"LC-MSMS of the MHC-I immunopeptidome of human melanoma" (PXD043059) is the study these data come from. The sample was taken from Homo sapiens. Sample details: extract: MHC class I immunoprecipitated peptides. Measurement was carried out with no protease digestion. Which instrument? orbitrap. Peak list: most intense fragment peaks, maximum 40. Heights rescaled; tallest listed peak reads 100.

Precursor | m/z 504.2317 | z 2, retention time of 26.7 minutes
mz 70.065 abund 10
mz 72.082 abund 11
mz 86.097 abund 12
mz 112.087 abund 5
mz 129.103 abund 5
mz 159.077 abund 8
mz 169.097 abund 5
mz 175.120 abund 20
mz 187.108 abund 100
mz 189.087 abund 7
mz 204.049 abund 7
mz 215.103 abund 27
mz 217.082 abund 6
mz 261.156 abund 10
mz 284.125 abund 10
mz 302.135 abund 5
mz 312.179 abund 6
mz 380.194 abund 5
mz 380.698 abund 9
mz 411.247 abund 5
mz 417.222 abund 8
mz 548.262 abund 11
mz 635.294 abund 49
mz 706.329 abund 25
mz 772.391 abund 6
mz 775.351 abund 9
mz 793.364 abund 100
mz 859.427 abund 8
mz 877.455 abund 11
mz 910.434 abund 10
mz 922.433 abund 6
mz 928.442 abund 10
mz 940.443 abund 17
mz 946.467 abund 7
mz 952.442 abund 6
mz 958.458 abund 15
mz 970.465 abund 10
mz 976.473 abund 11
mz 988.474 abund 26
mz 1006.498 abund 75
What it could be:
1) DVSASMNQR (prob. 0.99)
Molecular formula: C38H66N14O16S | Intensity explained: 56% | Bond coverage: 6 of 8 | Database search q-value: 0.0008 | Protein: RNA-binding protein RO60 (RO60, P10155) | Protein's organism: Homo sapiens
Fragment ions: 72.082 immonium V; 112.087 immonium R-17; 159.077 internal SA; 175.120 y1; 187.108 a2; 215.103 b2; 284.125 b3-18; 302.135 b3; 417.222 y3; 548.262 y4; 635.294 y5; 706.329 y6; 775.351 y7-18; 793.364 y7